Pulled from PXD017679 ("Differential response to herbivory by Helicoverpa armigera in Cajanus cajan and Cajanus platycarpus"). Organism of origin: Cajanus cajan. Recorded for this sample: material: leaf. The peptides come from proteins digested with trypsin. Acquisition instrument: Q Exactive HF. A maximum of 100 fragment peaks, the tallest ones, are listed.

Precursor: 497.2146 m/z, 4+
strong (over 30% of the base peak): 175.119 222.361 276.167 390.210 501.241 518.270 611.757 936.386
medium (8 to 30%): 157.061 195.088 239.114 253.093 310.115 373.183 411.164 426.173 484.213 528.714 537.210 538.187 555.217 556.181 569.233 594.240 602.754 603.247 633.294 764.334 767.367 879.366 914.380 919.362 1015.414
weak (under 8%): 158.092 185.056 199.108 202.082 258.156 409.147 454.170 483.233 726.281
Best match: SNDHTVSATHGDMDQNTR
Match confidence: secure, 99%
Competing matches: none
Molecular formula: C76H120N28O33S | Theoretical neutral mass: 1984.8293 Da | Precursor mass error: -0.0 ppm | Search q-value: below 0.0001 | Neutral mass: 1984.829 Da
Assignments:
158.092  y1-NH3
175.119  y1
185.056  b2-NH3
195.088  int(HG)
202.082  b2
239.114  int(HT)
253.093  int(DH)
258.156  y2-H2O
276.167  y2
310.115  int(HGD)
373.183  y3-NH3
390.210  y3
411.164  int(THGD)
426.173  a4
454.170  b4
501.241  y4-NH3
518.270  y4
528.714  y9-NH3++
537.210  b5-H2O
538.187  b5-NH3
555.217  b5
602.754  b12-H2O++
603.247  b12-NH3++
611.757  b12++
633.294  y5
726.281  b14-NH3++
764.334  y6
879.366  y7
919.362  y8-NH3
936.386  y8